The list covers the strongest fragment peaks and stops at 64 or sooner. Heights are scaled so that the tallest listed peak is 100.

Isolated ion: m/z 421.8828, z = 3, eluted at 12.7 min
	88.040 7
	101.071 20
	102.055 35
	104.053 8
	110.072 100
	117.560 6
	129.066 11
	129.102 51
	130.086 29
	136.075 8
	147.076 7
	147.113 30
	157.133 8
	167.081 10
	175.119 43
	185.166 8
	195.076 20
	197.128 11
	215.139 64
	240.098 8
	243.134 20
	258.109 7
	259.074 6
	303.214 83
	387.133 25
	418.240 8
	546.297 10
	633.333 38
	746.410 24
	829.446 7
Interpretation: IEQM[Oxidation]LSQDKR
Confidence: very high
Other contenders: none close
Mods: oxidation on M4
Chemical formula: C51H90N16O19S
Monoisotopic mass: 1262.6289 Da
Bond coverage: 7 of 9
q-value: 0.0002
From protein: Glutamine--fructose-6-phosphate aminotransferase [isomerizing] (glmS, Q8XEG2)
Organism: Escherichia coli
Neutral mass: 1262.627 Da
Residues the ladder does not order: I1-E2, Q3-M4
Ions assigned:
88.040 immonium D
101.071 immonium Q
102.055 immonium E
104.053 immonium M
175.119 y1
215.139 a2
240.098 internal EQ-18
243.134 b2
258.109 internal EQ
303.214 y2
418.240 y3
546.297 y4
633.333 y5
746.410 y6

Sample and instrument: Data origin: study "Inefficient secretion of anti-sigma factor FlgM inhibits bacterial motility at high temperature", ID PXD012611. The sample analysed here came from Escherichia coli. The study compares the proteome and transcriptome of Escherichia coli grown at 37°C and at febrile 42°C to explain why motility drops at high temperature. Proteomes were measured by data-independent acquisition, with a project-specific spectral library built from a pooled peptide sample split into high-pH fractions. SLS lysis with heat and sonication, reduction, alkylation, trypsin digestion, C18 cleanup; pooled peptides split into 6 high-pH fractions for library; nanoLC C18 on Q Exactive Plus, DDA top10 for library, DIA 19 windows for samples. Experimental condition: run type: fraction series; material: cells; pool: peptides of all growth temperatures (37°C and 42°C); extract: high pH reversed-phase peptide fraction. Digestion enzyme: trypsin.